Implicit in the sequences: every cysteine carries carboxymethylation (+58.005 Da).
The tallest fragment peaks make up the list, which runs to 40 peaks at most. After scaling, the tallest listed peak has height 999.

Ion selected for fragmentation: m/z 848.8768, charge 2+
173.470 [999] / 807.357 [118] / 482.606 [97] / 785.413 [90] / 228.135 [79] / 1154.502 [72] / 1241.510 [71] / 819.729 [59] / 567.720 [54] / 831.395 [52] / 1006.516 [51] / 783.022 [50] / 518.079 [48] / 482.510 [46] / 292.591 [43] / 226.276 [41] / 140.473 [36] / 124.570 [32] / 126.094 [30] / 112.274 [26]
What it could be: {"NLEVSSCVGSGGSSEAR": "about even"}
Neutral mass: 1695.739 Da
Peak annotations: b2 at 228.135; y9 at 807.357; y13 at 1241.510

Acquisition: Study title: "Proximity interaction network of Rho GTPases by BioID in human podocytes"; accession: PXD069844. Sampled organism(s): Homo sapiens. Enzymatic digestion was performed using trypsin. Spectra from Orbitrap Fusion.